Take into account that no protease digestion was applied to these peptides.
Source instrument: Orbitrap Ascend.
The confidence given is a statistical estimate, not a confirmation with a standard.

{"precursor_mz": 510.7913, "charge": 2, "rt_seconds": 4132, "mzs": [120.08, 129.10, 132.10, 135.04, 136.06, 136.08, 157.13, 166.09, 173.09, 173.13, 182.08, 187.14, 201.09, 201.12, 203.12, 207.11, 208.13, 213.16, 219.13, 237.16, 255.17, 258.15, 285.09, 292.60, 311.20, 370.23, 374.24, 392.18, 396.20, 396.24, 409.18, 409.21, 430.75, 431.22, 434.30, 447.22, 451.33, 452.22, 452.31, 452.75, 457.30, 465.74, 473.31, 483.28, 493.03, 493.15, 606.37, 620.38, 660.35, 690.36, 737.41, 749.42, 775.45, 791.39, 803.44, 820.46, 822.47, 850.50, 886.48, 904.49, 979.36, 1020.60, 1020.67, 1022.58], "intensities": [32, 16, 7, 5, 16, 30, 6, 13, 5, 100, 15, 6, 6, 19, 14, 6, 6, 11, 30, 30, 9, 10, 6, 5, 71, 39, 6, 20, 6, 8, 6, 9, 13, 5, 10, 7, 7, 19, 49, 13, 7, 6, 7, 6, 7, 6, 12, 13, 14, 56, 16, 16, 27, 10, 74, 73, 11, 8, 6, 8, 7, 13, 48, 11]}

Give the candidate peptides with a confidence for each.
SLAEFVVQK (confident, 99%)

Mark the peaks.
Imm-F 120.08, y_1-H2O 129.10, a_2 173.13, b_2 201.12, y_4 2+ 237.16, y_2-NH3 258.15, y_3 374.24, internal-AEFV 447.22, y_4 473.31, y_5 620.38, y_6 749.42, y_7 820.46

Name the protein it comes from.
DnaJ homolog subfamily C member 13 (DNAJC13, O75165), residues 234 to 242.